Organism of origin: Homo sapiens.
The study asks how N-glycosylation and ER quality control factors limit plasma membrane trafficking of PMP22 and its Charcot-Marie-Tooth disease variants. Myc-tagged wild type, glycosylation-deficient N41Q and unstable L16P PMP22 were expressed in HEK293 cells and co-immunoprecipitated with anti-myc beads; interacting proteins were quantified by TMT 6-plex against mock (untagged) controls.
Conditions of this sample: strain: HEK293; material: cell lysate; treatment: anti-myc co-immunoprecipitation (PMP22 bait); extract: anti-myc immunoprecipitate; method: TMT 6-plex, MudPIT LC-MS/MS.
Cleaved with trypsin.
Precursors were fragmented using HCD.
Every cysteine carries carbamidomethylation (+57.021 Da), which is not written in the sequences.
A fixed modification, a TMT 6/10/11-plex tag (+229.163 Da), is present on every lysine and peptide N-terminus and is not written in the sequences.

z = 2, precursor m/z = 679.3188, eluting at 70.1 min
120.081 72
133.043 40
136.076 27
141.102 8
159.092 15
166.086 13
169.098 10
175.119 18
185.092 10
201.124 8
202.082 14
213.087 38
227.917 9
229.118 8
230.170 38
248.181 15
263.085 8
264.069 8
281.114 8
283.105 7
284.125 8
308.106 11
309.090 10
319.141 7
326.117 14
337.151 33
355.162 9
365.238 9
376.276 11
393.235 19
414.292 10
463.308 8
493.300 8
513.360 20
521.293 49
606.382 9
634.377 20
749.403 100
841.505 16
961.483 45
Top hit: YQIDPDACF
Confidence in the match: 99%
Chemical formula: C58[13C]4H89N12[15N]O19S
Cleavages seen: 7 of 8
Protein match: Non-selective voltage-gated ion channel VDAC1 (VDAC1, P21796)
Stretches of unproven order: P5-D6
Peaks accounted for:
ion	m/z
Imm-F	120.08
Imm-C(cam)	133.04
Imm-Y	136.08
y1+	166.09
internal DP-CO	185.09
internal ID-CO	201.12
internal DP	213.09
internal ID	229.12
whole tag	230.17
internal PDA	284.13
y2-H2O+	308.11
y2+	326.12
a1+	365.24
b1+	393.24
a2+	493.30
b2+	521.29
a3+	606.38
b3+	634.38
b4+	749.40
b6+	961.48